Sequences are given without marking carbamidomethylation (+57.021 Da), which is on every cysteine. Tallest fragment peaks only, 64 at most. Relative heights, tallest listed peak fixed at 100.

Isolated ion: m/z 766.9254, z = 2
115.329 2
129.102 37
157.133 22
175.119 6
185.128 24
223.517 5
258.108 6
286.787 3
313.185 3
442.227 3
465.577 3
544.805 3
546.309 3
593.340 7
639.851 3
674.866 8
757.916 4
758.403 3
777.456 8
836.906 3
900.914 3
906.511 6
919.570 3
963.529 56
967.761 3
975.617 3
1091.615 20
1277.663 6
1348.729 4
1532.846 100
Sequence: ALAGEKGEALALAYR 99%
Elemental formula: C68H113N19O21
Monoisotopic mass: 1531.8358 Da
Explained intensity: 81%
Cleavages seen: 9 of 14
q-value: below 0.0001
Taxon: Nitrososphaera viennensis
Order not shown by the fragments: A1-L2, A9-L10, A11-Y14
Peak assignments:
m/z 175.119: y_1+
m/z 593.340: y_5+
m/z 777.456: y_7+
m/z 906.511: y_8+
m/z 963.529: y_9+
m/z 1091.615: y_10+
m/z 546.309: y_10++
m/z 1277.663: y_12+
m/z 1348.729: y_13+
m/z 674.866: y_13++
m/z 185.128: b_2+
m/z 313.185: b_4+
m/z 442.227: b_5+
m/z 157.133: a_2+
m/z 757.916: parent-H2O++
m/z 758.403: parent-NH3++
m/z 1532.846: parent+
m/z 258.108: AGE internal

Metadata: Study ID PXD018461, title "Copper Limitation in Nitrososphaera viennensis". The sample was taken from Nitrososphaera viennensis EN76. Conditions of this sample: strain: EN76; material: cells; treatment: copper limitation (TETA chelator); time: 13 days; extract: TRIzol protein extract. Proteolysis was carried out with trypsin. Spectrometer: Q Exactive Plus. Charge deconvolution was applied to those fragments whose charge was readable.